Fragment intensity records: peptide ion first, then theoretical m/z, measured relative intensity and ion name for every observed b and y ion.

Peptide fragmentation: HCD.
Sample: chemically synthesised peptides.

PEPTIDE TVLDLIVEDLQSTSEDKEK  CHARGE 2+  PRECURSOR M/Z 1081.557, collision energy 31
[147.113,15%] y_1
[201.123,58%] b_2
[404.250,16%] y_3
[429.234,79%] b_4
[519.277,14%] y_4
[542.318,60%] b_5
[648.320,15%] y_5
[655.403,31%] b_6
[735.352,14%] y_6
[810.902,13%] y_14++
[836.400,14%] y_7
[867.444,15%] y_15++
[923.432,37%] y_8
[924.957,16%] y_16++
[981.499,25%] y_17++
[1051.490,17%] y_9
[1164.574,34%] y_10
[1279.601,39%] y_11
[1408.644,72%] y_12
[1507.712,100%] y_13
[1620.796,37%] y_14

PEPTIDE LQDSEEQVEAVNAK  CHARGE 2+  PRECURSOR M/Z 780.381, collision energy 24
[147.113,7%] y_1
[218.150,12%] y_2
[242.150,82%] b_2
[332.193,47%] y_3
[357.177,29%] b_3
[431.261,19%] y_4
[444.209,10%] b_4
[502.298,29%] y_5
[573.251,13%] b_5
[631.341,46%] y_6
[659.810,2%] y_12++
[702.294,12%] b_6
[723.839,21%] y_13++
[730.409,31%] y_7
[830.353,11%] b_7
[858.468,28%] y_8
[929.421,13%] b_8
[987.511,36%] y_9
[1058.464,8%] b_9
[1116.553,17%] y_10
[1129.501,8%] b_10
[1203.585,28%] y_11
[1228.569,13%] b_11
[1318.612,100%] y_12
[1342.612,3%] b_12
[1413.649,3%] b_13

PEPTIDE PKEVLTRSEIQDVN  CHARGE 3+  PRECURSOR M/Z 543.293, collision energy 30
[133.061,28%] y_1
[226.155,9%] b_2
[355.198,4%] b_3
[454.266,3%] b_4
[520.790,17%] b_9++
[567.350,2%] b_5
[577.332,28%] b_10++
[641.362,25%] b_11++
[698.875,100%] b_12++
[748.409,20%] b_13++
[1040.573,2%] b_9
[1153.658,2%] b_10

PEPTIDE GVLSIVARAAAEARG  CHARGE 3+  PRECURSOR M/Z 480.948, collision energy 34
[157.097,13%] b_2
[270.181,4%] b_3
[303.178,17%] y_3
[357.213,1%] b_4
[401.220,1%] y_8++
[432.220,2%] y_4
[436.738,8%] y_9++
[486.273,29%] y_10++
[503.257,3%] y_5
[542.815,33%] y_11++
[574.294,2%] y_6
[586.331,100%] y_12++
[605.351,2%] b_13++
[642.873,86%] y_13++
[645.331,4%] y_7

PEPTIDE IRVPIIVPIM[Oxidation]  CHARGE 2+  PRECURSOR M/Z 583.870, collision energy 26
[166.053,17%] y_1
[279.137,2%] y_2
[369.261,1%] b_3
[376.190,83%] y_3
[396.279,3%] b_7++
[444.805,5%] b_8++
[475.258,8%] y_4
[579.398,2%] b_5
[692.482,11%] b_6
[791.550,100%] b_7
[1001.687,16%] b_9

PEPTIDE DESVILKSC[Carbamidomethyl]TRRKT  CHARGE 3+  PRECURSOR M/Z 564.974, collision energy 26
[245.077,33%] b_2
[332.109,17%] b_3
[518.788,17%] y_8++
[575.330,42%] y_9++
[631.872,83%] y_10++
[681.406,25%] y_11++
[724.922,100%] y_12++

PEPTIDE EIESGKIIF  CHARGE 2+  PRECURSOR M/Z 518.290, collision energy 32
[166.086,100%] y_1
[243.134,26%] b_2
[279.170,14%] y_2
[372.177,4%] b_3
[459.209,1%] b_4
[520.349,4%] y_4
[577.371,15%] y_5
[644.325,8%] b_6
[664.403,26%] y_6
[757.409,25%] b_7
[793.445,26%] y_7
[870.493,5%] b_8